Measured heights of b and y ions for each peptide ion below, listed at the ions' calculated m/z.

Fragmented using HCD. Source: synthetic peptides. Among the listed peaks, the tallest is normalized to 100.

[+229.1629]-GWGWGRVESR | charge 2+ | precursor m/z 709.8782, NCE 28
1157.605	39 b8+
1132.565	3 y9+
1028.563	4 b7+
946.485	6 y8+
889.464	4 y7+
773.393	11 b5+
716.372	17 b4+
703.385	2 y6+
646.363	4 y5+
622.822	18 b9++
579.306	20 b8++
566.786	4 y9++
530.292	17 b3+
514.785	2 b7++
490.262	10 y4+
473.271	13 b2+
465.251	13 b6++
391.194	5 y3+
287.192	22 b1+
262.151	100 y2+
175.119	32 y1+

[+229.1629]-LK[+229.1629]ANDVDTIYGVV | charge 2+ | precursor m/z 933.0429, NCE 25
1428.846	6 b9+
1315.762	2 b8+
1214.714	2 b7+
1099.688	2 b6+
1000.619	3 b5+
874.503	100 b12++
824.969	100 b11++
796.458	61 b10++
714.927	68 b9++
658.385	28 b8++
607.861	22 b7++
550.347	4 b6++
437.239	5 y4+
217.155	2 y2+

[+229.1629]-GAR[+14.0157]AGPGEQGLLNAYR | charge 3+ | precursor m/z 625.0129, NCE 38
1345.686	4 y13+
1274.649	5 y12+
1217.627	3 y11+
1120.575	12 y10+
1063.553	6 y9+
939.521	3 b8+
934.510	20 y8+
806.452	45 y7+
768.428	17 b14++
749.430	12 y6+
732.910	37 b13++
675.888	32 b12++
636.346	32 y5+
619.346	100 b11++
609.317	10 y11++
562.804	53 b10++
534.293	13 b9++
523.262	29 y4+
470.264	26 b8++
409.219	10 y3+
405.743	4 b7++
358.229	8 b2+
338.182	10 y2+
328.706	8 b5++
287.192	4 b1+
264.676	10 b3++
175.119	72 y1+

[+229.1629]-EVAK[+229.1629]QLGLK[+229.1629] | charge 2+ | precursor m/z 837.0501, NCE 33
1314.887	13 y8+
1297.824	26 b8+
1215.819	31 y7+
1184.740	15 b7+
1144.782	25 y6+
1127.719	31 b6+
1014.635	34 b5+
886.576	40 b4+
787.524	30 y5+
659.465	24 y4+
657.947	60 y8++
649.416	15 b8++
592.874	20 b7++
546.381	69 y3+
529.318	19 b3+
507.821	10 b5++
489.360	26 y2+
458.281	35 b2+
376.276	100 y1+
359.213	40 b1+

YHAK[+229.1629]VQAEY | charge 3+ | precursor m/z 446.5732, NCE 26
828.493	7 b5+
729.424	5 b4+
578.819	99 b8++
514.298	100 b7++
478.779	60 b6++
414.750	35 b5++
372.167	9 b3+
365.216	23 b4++
311.124	2 y2+
301.130	30 b2+
182.081	70 y1+

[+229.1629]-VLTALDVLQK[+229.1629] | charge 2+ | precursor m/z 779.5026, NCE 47
1054.671	1 b8+
1015.635	2 y7+
944.598	1 y6+
941.587	5 b7+
842.518	47 b6+
831.514	5 y5+
727.492	8 b5+
716.487	10 y4+
617.418	14 y3+
614.407	26 b4+
543.370	42 b3+
504.334	22 y2+
442.323	49 b2+
376.276	38 y1+
329.239	100 b1+

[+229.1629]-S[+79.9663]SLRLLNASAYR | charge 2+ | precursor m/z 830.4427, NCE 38
907.500	19 y8+
794.416	13 y7+
681.331	11 y6+
632.362	18 y11++
588.846	7 y10++
567.289	8 y5+
532.304	4 y9++
496.251	6 y4+
484.201	1 b2+
409.219	7 y3+
397.169	3 b1+
338.182	7 y2+
175.119	100 y1+